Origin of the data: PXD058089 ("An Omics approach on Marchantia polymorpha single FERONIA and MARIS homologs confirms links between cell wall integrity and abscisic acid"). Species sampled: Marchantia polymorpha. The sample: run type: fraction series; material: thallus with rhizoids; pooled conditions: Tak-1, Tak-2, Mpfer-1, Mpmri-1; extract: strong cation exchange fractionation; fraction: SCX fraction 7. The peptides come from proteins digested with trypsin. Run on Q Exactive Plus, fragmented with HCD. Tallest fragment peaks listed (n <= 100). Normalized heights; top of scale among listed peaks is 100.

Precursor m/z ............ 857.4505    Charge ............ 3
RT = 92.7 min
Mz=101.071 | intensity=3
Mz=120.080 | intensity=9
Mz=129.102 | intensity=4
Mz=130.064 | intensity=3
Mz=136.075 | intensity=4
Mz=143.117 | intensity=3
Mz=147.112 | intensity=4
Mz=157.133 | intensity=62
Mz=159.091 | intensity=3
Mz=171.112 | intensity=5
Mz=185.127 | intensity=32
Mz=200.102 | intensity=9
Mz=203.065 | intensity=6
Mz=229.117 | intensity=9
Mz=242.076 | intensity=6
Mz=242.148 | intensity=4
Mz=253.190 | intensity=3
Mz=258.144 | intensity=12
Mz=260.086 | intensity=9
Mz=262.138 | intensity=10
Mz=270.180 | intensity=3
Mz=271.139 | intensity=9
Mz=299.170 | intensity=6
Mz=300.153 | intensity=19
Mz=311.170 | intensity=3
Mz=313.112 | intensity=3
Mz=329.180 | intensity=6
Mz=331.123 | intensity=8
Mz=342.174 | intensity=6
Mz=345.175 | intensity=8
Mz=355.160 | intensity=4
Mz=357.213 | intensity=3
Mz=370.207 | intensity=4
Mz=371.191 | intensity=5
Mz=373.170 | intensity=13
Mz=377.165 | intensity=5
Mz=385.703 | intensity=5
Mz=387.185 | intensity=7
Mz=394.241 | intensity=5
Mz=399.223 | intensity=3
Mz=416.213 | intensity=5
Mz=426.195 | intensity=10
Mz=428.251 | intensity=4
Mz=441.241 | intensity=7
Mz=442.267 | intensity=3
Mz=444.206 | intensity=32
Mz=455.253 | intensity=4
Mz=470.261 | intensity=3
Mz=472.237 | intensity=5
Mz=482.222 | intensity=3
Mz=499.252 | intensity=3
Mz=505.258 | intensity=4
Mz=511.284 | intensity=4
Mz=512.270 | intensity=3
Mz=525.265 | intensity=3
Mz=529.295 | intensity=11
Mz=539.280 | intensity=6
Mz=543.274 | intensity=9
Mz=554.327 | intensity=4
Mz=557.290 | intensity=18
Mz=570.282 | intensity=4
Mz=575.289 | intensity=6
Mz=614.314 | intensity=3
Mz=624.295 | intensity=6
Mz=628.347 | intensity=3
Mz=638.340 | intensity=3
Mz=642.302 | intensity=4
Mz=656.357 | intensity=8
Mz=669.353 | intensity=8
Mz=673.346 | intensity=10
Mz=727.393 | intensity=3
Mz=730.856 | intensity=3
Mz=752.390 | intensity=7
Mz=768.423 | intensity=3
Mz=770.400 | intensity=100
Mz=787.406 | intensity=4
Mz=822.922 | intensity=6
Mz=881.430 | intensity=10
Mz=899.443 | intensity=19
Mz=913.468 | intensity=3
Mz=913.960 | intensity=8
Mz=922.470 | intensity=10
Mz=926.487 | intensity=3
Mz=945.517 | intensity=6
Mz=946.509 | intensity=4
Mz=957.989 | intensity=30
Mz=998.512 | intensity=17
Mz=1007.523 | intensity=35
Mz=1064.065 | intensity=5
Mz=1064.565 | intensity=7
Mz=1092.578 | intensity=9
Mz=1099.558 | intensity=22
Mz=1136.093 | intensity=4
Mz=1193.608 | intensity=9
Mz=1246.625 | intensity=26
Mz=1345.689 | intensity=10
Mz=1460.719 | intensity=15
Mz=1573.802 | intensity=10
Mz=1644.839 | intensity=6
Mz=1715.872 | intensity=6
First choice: ALDSGIVAQAALDVFTVEPPAKDDK
Chance of being right: 99%
Next best: n/a
PTMs: none | Mass error: +0.8 ppm | Matched intensity: 84% | Bond coverage: 22 of 24 | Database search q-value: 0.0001 | Source protein: D-3-phosphoglycerate dehydrogenase (AXG93_1333s1150, A0A176WQX5) | Organism: Marchantia polymorpha | Neutral mass: 2569.330 Da
Peak assignments:
y7 770.400
a2 157.133
y19++ 1007.523
b2 185.127
b5 444.206
y18++ 957.989
y11 1246.625
y10 1099.558
y8 899.443
b3 300.153
b6 557.290
y9 998.512
y13 1460.719
internal-LDSG 373.170
internal-SGI 258.144
a6 529.295
y17++ 922.470
y2 262.138
b5-H2O 426.195
y8-H2O 881.430
y14 1573.802
y12 1345.689
y6 673.346
immonium F 120.080
internal-DSG 260.086
internal-LD 229.117
y23++ 1193.608
internal-AQ 200.102
y21++ 1092.578
internal-AQA 271.139
y17-NH3++ 913.960
b7 656.357
b4 387.185
y20++ isotope 1064.565
y7-H2O 752.390
y15 1644.839
y15++ 822.922
internal-DSG-H2O 242.076
internal-DS 203.065
internal-AQAA 342.174
internal-PPAKDD 624.295
internal-VAQ 299.170
y16 1715.872
b6-H2O 539.280
y3 377.165
internal-AALD 371.191
internal-GI 171.112
y20++ 1064.065
internal-PPAK 394.241
y7++ 385.703
a5 416.213
y22++ 1136.093
y4 505.258
y1-H2O 129.102
y1 147.112
internal-VAQA 370.207
y14++ 787.406
internal-GI-CO 143.117
b10 926.487
y17-H2O++ 913.468
immonium Q 101.071
y13++ 730.856
internal-SGIV 357.213
b8 727.393
internal-ALDV 399.223
internal-GIV 270.180